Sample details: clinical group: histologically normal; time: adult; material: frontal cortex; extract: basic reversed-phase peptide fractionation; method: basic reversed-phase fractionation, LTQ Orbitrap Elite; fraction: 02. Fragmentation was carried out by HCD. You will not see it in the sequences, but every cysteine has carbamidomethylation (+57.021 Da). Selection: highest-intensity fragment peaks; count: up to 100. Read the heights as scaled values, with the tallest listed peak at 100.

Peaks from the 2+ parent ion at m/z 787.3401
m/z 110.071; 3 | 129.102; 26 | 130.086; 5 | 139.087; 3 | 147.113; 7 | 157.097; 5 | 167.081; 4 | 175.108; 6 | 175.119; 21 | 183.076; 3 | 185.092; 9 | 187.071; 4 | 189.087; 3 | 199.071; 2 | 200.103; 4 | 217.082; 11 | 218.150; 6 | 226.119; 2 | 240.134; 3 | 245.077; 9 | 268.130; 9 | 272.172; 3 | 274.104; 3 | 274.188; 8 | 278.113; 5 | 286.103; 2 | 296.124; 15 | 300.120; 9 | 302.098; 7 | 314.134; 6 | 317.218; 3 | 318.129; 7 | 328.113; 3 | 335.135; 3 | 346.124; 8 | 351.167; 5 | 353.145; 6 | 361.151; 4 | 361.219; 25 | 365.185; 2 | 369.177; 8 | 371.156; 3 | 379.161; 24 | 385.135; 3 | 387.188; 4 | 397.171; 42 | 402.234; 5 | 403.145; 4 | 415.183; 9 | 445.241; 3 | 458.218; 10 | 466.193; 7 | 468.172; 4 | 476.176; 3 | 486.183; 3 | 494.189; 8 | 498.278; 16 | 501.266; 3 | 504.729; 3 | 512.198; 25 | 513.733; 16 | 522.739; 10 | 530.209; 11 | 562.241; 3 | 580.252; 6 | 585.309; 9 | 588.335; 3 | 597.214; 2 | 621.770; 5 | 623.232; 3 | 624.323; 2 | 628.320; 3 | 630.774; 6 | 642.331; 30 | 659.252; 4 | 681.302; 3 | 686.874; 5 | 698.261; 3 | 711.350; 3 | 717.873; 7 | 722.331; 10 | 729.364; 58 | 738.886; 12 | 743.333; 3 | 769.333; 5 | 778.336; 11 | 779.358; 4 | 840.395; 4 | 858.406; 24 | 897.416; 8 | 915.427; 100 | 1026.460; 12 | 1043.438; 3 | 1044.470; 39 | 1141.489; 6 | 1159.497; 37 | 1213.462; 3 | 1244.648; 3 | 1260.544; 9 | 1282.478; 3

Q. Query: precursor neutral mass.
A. 1572.666 Da, from (m/z − 1.00728) × 2.

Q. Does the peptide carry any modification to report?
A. Yep: cyclisation to pyroglutamate on the N-terminus.

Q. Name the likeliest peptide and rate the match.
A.
  [Gln->pyro-Glu]-QTTTDEGESGSHSVR	firm

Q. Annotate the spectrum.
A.
915.427,y9
729.364,y7
397.171,b4-H2O
1044.470,y10
1159.497,y11
642.331,y6
361.219,y3
512.198,b5-H2O
858.406,y8
175.119,y1
498.278,y4
513.733,y10-H2O^2+
296.124,b3-H2O
1026.460,y10-H2O
778.336,precursor-H2O^2+
530.209,b5
217.082,TD internal
522.739,y10^2+
458.218,y9^2+
415.183,b4
585.309,y5
300.120,TTD-H2O internal
185.092,a2
1260.544,y12
245.077,DE internal
897.416,y9-H2O
274.188,y2
346.124,TDE internal
302.098,DEG internal
318.129,TTD internal
1141.489,y11-H2O
580.252,y11^2+
314.134,b3
630.774,y12^2+
621.770,y12-H2O^2+
659.252,b6
840.395,y8-H2O
187.071,EG internal
403.145,TDEG internal
387.188,a4
698.261,b7-H2O
711.350,y7-H2O
110.071,H immonium
681.302,y13^2+
1213.462,b12
1282.478,b13-H2O
274.104,GES internal
189.087,TD-CO internal
328.113,TDE-H2O internal
624.323,y6-H2O
199.071,TD-H2O internal
365.185,y7^2+

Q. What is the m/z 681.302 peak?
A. m/z 681.302 corresponds to y13^2+, i.e. the last 13 residues (TTDEGESGSHSVR), charge 2+.

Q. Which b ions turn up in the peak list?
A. b3, b4, b5, b6 and b12.